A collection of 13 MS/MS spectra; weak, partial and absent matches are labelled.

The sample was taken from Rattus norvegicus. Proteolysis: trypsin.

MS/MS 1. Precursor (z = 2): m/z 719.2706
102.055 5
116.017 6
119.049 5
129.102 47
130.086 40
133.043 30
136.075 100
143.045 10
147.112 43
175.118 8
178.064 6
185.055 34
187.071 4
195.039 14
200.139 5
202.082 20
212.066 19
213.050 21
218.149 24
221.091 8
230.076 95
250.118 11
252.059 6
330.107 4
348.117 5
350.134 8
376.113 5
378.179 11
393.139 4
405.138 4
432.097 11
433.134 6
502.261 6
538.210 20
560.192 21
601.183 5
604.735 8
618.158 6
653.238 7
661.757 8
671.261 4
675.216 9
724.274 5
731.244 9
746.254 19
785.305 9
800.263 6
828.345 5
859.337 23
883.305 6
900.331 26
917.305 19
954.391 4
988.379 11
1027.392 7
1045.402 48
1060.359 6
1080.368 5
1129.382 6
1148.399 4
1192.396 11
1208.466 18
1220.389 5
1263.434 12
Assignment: DNYGELADC[Carbamidomethyl]C[Carbamidomethyl]AK with a sodium ion in place of a proton (+21.982 Da) (unlocalised) (0.90)
Matched peaks: y1-18 at 129.102, y1-17 at 130.086, Imm-C(cam) at 133.043, Imm-Y at 136.075, y1 at 147.112, internal AD at 187.071, y2-18 at 200.139, a2 at 202.082, b2-18 at 212.066, b2-17 at 213.050, y2 at 218.149, internal YG at 221.091, b2 at 230.076, b3-17 at 376.113, y3 at 378.179, b3 at 393.139, b4-17 at 433.134, y4 at 538.210, b5 at 601.183, y10^2 at 604.735, y5 at 653.238, y11^2 at 661.757, y6 at 724.274, b7 at 785.305, b8-17 at 883.305, b8 at 900.331, y8 at 988.379, y9-18 at 1027.392, y9 at 1045.402, b9 at 1060.359, a10 at 1192.396, y10 at 1208.466, b10 at 1220.389

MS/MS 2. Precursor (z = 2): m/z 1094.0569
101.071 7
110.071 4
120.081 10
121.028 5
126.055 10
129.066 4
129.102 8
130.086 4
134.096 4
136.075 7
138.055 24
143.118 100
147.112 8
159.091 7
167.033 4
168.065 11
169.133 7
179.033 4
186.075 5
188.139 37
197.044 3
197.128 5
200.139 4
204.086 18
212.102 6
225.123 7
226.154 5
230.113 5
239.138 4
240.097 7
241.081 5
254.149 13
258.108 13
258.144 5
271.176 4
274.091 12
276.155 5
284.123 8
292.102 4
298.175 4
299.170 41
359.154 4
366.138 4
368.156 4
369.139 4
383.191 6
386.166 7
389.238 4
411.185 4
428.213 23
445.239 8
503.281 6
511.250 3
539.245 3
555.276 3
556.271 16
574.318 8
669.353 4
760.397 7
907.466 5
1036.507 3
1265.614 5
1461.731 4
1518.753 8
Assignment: [Carbamidomethyl]-LQEQLGPVTQEFWANLEK (0.75)
Matched peaks: Imm-Q at 101.071, Imm-F at 120.081, y1-18 at 129.102, y1-17 at 130.086, a1 at 143.118, y1 at 147.112, Imm-W at 159.091, internal PV-28 at 169.133, internal PV at 197.128, internal TQ-18 at 212.102, internal TQ at 230.113, internal QE-18 at 240.097, internal GPV at 254.149, internal QE at 258.108, y2-18 at 258.144, a2 at 271.176, y2 at 276.155, internal PVT at 298.175, b2 at 299.170, internal TQE at 359.154, internal QEQ-18 at 368.156, internal QEQ at 386.166, y3 at 389.238, b3-17 at 411.185, b3 at 428.213, y4 at 503.281, b4-17 at 539.245, internal PVTQE at 555.276, b4 at 556.271, y5 at 574.318, b5 at 669.353, y6 at 760.397, y7 at 907.466, y8 at 1036.507, y10 at 1265.614, y12 at 1461.731, y13 at 1518.753

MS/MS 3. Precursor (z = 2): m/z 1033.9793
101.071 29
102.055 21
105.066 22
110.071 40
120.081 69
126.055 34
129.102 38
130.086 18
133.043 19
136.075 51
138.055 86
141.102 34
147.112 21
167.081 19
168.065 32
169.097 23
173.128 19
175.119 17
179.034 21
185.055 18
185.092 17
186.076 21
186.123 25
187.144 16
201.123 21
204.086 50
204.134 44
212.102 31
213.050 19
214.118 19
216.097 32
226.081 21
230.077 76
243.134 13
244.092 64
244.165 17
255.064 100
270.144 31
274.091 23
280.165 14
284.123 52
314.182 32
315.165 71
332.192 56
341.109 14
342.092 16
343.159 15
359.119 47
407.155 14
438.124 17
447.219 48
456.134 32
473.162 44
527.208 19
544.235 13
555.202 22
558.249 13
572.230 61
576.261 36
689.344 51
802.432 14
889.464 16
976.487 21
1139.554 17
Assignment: DNENVINEYSSILEDQK[Carbamidomethyl] (0.55)
Matched peaks: Imm-Q at 101.071, Imm-E at 102.055, Imm-Y at 136.075, y1-18 at 186.123, y1 at 204.134, b2-17 at 213.050, b2 at 230.077, y2-18 at 314.182, y2-17 at 315.165, y2 at 332.192, b3-18 at 341.109, b3-17 at 342.092, internal ENV at 343.159, b3 at 359.119, internal NEY at 407.155, y3 at 447.219, b4-17 at 456.134, b4 at 473.162, a5 at 544.235, b5-17 at 555.202, y4-18 at 558.249, b5 at 572.230, y4 at 576.261, y5 at 689.344, y6 at 802.432, y7 at 889.464, y8 at 976.487, y9 at 1139.554

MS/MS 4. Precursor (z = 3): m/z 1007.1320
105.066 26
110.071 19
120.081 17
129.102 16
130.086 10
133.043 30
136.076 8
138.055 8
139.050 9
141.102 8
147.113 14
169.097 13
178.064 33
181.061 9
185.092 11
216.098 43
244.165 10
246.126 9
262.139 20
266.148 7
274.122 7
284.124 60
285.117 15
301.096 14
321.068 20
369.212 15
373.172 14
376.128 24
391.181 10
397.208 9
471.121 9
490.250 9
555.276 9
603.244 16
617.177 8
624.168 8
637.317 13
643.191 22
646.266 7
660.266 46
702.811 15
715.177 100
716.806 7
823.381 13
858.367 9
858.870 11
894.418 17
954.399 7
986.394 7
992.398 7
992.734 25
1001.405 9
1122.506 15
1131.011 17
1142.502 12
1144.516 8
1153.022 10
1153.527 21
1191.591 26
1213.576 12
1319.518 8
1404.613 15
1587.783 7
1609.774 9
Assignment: SQC[Carbamidomethyl]LAEIEHDNIPADLPSIAADFVEDK + a sodium ion in place of a proton (+21.982 Da) (site open) (0.90)
Matched peaks: Imm-H at 110.071, Imm-F at 120.081, y1-18 at 129.102, y1-17 at 130.086, Imm-C(cam) at 133.043, y1 at 147.113, b2 at 216.098, y2 at 262.139, internal PAD at 284.124, internal PSIA at 369.212, y3-18 at 373.172, b3 at 376.128, y3 at 391.181, internal IPAD at 397.208, y4 at 490.250, internal PSIAAD at 555.276, b10^2 at 603.244, y5 at 637.317, b11^2 at 660.266, b12^2 at 716.806, y7 at 823.381, b15^2 at 858.367, b15^2+i at 858.870, y8 at 894.418, y11 at 1191.591, b11 at 1319.518, y15 at 1587.783

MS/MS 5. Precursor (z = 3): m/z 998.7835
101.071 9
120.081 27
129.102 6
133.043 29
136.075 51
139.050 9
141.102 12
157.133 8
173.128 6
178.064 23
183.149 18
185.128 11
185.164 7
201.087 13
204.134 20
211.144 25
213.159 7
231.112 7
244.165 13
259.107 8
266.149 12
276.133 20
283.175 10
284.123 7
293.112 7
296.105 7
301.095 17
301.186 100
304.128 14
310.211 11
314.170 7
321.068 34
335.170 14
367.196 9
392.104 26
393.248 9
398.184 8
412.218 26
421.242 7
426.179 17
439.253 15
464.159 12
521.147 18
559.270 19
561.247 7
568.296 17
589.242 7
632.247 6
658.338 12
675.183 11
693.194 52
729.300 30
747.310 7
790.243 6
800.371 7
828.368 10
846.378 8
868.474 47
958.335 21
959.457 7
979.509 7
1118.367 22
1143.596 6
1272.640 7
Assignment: C[Carbamidomethyl]C[Carbamidomethyl]AEGDPPAC[Carbamidomethyl]YGTVLAEFQPLVEEPK[Carbamidomethyl] (0.65)
Matched peaks: Imm-Q at 101.071, Imm-F at 120.081, a1 at 133.043, Imm-Y at 136.075, internal LA-28 at 157.133, internal PL-28 at 183.149, internal LA at 185.128, internal VL-28 at 185.164, internal AE at 201.087, y1 at 204.134, internal PL at 211.144, internal VL at 213.159, internal PPA at 266.149, internal FQ at 276.133, y2-18 at 283.175, y2 at 301.186, internal PLV at 310.211, internal LAE at 314.170, b2 at 321.068, b3 at 392.104, y3-18 at 412.218, internal PPAC[Carbamidomethyl] at 426.179, internal PLVE at 439.253, b4 at 521.147, y4 at 559.270, internal PLVEE at 568.296, internal PPAC[Carbamidomethyl]Y at 589.242, y5 at 658.338, b6-18 at 675.183, b6 at 693.194, b7 at 790.243, y7 at 868.474, b9 at 958.335, y8-17 at 979.509, b10 at 1118.367, y9 at 1143.596, y10 at 1272.640

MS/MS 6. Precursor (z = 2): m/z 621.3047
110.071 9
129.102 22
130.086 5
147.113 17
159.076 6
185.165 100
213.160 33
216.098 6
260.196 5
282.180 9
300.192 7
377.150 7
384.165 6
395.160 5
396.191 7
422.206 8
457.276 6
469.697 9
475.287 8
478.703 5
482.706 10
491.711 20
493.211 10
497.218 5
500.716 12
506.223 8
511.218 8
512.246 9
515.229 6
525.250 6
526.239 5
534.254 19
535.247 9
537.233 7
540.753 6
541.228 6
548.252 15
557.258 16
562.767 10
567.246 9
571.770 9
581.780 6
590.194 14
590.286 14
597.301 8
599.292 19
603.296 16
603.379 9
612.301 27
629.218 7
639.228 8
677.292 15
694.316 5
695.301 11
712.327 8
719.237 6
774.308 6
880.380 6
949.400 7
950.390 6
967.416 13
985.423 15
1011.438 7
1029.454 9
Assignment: VLSADDKTNIK plus a calcium ion in place of two protons (+37.947 Da), site not determined (0.90)
Matched peaks: y1-18 at 129.102, y1-17 at 130.086, y1 at 147.113, internal SA at 159.076, a2 at 185.165, b2 at 213.160, internal TN at 216.098, y2 at 260.196, b3-18 at 282.180, b3 at 300.192, b7^2 at 384.165, y4-18 at 457.276, y4 at 475.287, b9-18^2 at 482.706, b9^2 at 491.711, y9-18^2 at 506.223, y9^2 at 515.229, b10^2 at 548.252, y10-18^2 at 562.767, y10^2 at 571.770, y5 at 603.379, parent-18^2 at 612.301, b6 at 639.228, y9-18 at 1011.438, y9 at 1029.454

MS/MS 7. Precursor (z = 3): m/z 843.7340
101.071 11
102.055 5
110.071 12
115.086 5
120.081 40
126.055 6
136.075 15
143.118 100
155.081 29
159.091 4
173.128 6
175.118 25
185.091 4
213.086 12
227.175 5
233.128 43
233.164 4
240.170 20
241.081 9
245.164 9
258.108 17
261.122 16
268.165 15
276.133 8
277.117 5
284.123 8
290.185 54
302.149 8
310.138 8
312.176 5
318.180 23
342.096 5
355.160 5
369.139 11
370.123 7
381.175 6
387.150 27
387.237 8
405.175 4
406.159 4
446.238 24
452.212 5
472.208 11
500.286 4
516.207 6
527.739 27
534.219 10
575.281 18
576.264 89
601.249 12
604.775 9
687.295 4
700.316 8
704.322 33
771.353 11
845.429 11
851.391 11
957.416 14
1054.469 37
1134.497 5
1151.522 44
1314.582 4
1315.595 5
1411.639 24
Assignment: no reliable match

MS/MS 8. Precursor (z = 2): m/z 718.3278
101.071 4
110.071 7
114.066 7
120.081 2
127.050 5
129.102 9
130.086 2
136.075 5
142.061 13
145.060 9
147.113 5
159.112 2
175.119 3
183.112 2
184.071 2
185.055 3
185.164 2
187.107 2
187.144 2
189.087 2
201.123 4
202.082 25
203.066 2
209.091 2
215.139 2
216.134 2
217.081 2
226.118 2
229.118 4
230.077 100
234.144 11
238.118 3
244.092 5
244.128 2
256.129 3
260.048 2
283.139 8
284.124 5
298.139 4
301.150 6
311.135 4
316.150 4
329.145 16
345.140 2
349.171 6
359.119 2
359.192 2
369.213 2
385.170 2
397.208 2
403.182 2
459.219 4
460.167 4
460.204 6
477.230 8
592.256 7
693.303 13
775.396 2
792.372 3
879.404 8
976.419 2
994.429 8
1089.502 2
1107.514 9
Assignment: [Carbamidomethyl]-DGVLDSVTDQDSK (0.65); or D[Carbamidomethyl]GVLDSVTDQDSK (0.05)
These differ only in where the modification sits.
Matched peaks (top candidate): Imm-Q at 101.071, y1-18 at 129.102, y1-17 at 130.086, a1 at 145.060, y1 at 147.113, internal SV-28 at 159.112, internal VT-18 at 183.112, internal DS-18 at 185.055, internal SV at 187.107, internal TD-28 at 189.087, internal VT at 201.123, a2 at 202.082, internal DS at 203.066, y2-18 at 216.134, internal TD at 217.081, internal LD at 229.118, b2 at 230.077, y2 at 234.144, internal DQ at 244.092, internal LDS-18 at 298.139, a3 at 301.150, b3-18 at 311.135, internal LDS at 316.150, b3 at 329.145, internal TDQ at 345.140, y3 at 349.171, internal DQD at 359.119, internal DSVT at 403.182, y4-18 at 459.219, internal TDQD at 460.167, y4-17 at 460.204, y4 at 477.230, y5 at 592.256, y6 at 693.303, y7 at 792.372, y8 at 879.404, y9-18 at 976.419, y9 at 994.429, y10-18 at 1089.502, y10 at 1107.514

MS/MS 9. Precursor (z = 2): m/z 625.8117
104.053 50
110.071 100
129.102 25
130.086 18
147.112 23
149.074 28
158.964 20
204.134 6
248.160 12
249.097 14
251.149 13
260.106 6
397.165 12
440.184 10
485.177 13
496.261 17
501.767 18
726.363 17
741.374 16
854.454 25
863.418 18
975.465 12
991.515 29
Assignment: MQHLEQTLTK, carrying a sodium ion in place of a proton (+21.982 Da) at an undetermined site (0.90)
Matched peaks: Imm-M at 104.053, Imm-H at 110.071, y1-18 at 129.102, y1-17 at 130.086, y1 at 147.112, y2 at 248.160, internal HL at 251.149, b2 at 260.106, b3 at 397.165, y8^2 at 496.261, y6 at 741.374, y7 at 854.454, y8 at 991.515

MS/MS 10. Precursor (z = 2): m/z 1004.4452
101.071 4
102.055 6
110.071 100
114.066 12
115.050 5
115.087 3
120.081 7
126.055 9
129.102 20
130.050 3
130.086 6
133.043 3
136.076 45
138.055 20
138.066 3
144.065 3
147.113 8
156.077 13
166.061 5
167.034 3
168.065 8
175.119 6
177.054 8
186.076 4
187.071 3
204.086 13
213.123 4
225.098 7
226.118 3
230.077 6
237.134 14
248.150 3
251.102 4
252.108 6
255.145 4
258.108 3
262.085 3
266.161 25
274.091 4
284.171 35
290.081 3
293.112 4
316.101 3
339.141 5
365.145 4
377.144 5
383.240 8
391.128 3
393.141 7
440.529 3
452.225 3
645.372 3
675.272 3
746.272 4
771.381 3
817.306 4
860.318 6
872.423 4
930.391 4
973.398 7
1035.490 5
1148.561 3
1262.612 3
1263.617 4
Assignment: [Carbamyl]-ADYESHNLYTC[Carbamidomethyl]EVVHK (0.90)
Matched peaks: Imm-E at 102.055, Imm-H at 110.071, b1 at 115.050, y1-18 at 129.102, y1-17 at 130.086, Imm-C(cam) at 133.043, Imm-Y at 136.076, y1 at 147.113, internal SH at 225.098, b2 at 230.077, internal VH at 237.134, internal HN at 252.108, internal TC[Carbamidomethyl] at 262.085, y2-18 at 266.161, y2 at 284.171, internal C[Carbamidomethyl]E at 290.081, internal YE at 293.112, internal SHN at 339.141, a3 at 365.145, y3 at 383.240, internal TC[Carbamidomethyl]E at 391.128, b3 at 393.141, internal SHNL at 452.225, b6 at 746.272, y6 at 771.381, b7 at 860.318, y7 at 872.423, b8 at 973.398, y8 at 1035.490, y10 at 1262.612, y10+i at 1263.617

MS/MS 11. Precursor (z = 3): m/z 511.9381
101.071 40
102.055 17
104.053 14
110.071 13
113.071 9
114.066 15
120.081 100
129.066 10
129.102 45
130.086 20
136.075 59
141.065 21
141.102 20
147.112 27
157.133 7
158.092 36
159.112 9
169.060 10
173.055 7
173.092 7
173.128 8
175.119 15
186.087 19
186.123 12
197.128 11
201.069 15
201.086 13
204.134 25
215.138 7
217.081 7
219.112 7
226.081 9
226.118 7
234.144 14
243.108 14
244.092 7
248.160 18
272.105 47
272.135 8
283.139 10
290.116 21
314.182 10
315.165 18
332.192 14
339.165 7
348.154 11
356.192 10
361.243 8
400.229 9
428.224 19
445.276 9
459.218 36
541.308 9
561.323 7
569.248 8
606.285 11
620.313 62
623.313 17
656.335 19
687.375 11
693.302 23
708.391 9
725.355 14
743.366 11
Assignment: [Carbamidomethyl]-KGTDFQLNQLQGK (0.65); or K[Carbamidomethyl]GTDFQLNQLQGK (0.05)
These differ only in where the modification sits.
Matched peaks (top candidate): Imm-Q at 101.071, b2-18^2 at 113.071, Imm-F at 120.081, y1-18 at 129.102, y1-17 at 130.086, y1 at 147.112, b1 at 186.123, y2 at 204.134, b2-17 at 226.118, y3-18 at 314.182, y3-17 at 315.165, y3 at 332.192, internal QLN at 356.192, y4 at 445.276, b4 at 459.218, b5 at 606.285, y6 at 687.375

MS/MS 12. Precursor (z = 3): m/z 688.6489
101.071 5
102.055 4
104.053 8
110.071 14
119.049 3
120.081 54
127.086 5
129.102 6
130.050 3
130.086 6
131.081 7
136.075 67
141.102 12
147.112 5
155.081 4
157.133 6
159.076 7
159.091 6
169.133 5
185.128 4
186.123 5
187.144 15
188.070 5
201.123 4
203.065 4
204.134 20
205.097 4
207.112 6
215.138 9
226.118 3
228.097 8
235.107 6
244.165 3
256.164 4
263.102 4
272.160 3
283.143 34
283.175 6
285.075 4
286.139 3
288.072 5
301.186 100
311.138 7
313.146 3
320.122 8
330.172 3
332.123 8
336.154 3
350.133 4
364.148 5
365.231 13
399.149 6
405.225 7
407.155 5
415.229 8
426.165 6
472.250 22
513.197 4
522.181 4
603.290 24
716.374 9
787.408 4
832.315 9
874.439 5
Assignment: YFDSFGDLSSASAIMGNPK[Carbamidomethyl] (0.50)
Matched peaks: Imm-M at 104.053, Imm-F at 120.081, internal SA-28 at 131.081, Imm-Y at 136.075, internal AI-28 at 157.133, internal SA at 159.076, internal AI at 185.128, y1-18 at 186.123, internal LS at 201.123, internal DS at 203.065, y1 at 204.134, internal FG at 205.097, internal SF-28 at 207.112, internal SF at 235.107, internal FD at 263.102, internal SAI at 272.160, a2 at 283.143, y2-18 at 283.175, internal GDL at 286.139, y2 at 301.186, b2 at 311.138, internal FGD at 320.122, internal FDS-18 at 332.123, internal FDS at 350.133, internal DSFG at 407.155, y3 at 415.229, b3 at 426.165, y4 at 472.250, b4 at 513.197, y5 at 603.290, y6 at 716.374, y7 at 787.408, b7 at 832.315, y8 at 874.439

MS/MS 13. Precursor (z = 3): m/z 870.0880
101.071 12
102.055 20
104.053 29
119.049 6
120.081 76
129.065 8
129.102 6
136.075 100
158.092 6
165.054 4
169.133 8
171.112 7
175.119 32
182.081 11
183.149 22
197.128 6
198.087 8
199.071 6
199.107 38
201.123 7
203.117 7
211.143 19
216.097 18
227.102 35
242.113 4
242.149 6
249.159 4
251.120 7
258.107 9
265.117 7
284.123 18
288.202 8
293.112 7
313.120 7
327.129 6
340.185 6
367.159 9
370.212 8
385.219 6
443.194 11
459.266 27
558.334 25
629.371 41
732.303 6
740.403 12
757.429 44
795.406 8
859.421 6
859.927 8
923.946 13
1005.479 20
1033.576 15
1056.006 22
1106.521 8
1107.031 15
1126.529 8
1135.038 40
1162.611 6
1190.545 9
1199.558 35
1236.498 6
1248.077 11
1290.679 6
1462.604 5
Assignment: LPEGTTYEEYLGAEYLQAVGNIR with a sodium ion in place of a proton (+21.982 Da) (unlocalised) (0.90)
Matched peaks: Imm-Q at 101.071, Imm-E at 102.055, internal GA at 129.065, Imm-Y at 136.075, y1-17 at 158.092, internal LG at 171.112, y1 at 175.119, a2 at 183.149, internal PE-28 at 199.107, b2 at 211.143, internal PE at 227.102, internal LQ at 242.149, internal GAE at 258.107, internal TY at 265.117, internal PEG at 284.123, y2 at 288.202, internal YE at 293.112, b3 at 340.185, y3-17 at 385.219, y4 at 459.266, y5 at 558.334, y6 at 629.371, y7-17 at 740.403, y7 at 757.429, y15^2 at 859.421, y15^2+i at 859.927, y16^2 at 923.946, y17^2 at 1005.479, y9 at 1033.576, y18^2 at 1056.006, y19^2 at 1106.521, y19^2+i at 1107.031, y20-17^2 at 1126.529, y20^2 at 1135.038, y10 at 1162.611, y21-18^2 at 1190.545, y21^2 at 1199.558, y22^2 at 1248.077, y12 at 1290.679